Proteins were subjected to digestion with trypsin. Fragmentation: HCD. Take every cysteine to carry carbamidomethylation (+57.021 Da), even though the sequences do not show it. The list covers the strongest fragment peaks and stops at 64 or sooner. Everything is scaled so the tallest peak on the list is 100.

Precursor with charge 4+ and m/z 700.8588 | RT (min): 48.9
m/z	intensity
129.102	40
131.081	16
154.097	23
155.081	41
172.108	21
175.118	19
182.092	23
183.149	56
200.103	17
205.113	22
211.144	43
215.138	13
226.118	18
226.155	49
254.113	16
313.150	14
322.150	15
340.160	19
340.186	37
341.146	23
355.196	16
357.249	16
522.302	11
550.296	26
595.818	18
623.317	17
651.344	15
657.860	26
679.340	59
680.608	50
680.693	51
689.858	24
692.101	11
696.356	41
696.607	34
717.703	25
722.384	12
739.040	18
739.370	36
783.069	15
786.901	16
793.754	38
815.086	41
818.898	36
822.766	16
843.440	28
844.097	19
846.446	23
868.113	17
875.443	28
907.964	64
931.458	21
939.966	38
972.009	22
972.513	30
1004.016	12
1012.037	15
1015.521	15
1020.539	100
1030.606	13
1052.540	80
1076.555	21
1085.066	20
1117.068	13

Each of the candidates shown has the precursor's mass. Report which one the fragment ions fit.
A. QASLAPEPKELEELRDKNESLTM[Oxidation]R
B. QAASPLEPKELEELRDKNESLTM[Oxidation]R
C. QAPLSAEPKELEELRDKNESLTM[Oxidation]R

Answer: B
For the b and y ions, the match counts are 12 for A, 14 for B and 12 for C.

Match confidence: almost certain
Matched peaks: 172.108 = a2, 175.118 = y1, 182.092 = b2-H2O, 200.103 = b2, 254.113 = b3-NH3, 322.150 = y2, 340.160 = b4-H2O, 340.186 = internal PLE, 341.146 = b4-NH3, 355.196 = internal EPK, 550.296 = b6-H2O, 623.317 = y5, 657.860 = y11-CH4SO^2, 679.340 = b7-H2O, 689.858 = y11^2, 696.356 = parent-H2O^4, 696.607 = parent-NH3^4, 786.901 = y13-CH4SO^2, 815.086 = y20^3, 818.898 = y13^2, 843.440 = y14-CH4SO^2, 844.097 = y21^3, 846.446 = b15^2, 875.443 = y14^2, 907.964 = y15-CH4SO^2, 931.458 = y15-NH3^2, 939.966 = y15^2, 972.009 = y16-CH4SO^2, 972.513 = y16-CH4SO^2 M+1, 1004.016 = y16^2, 1020.539 = y17-CH4SO^2, 1052.540 = y17^2, 1085.066 = y18-CH4SO^2, 1117.068 = y18^2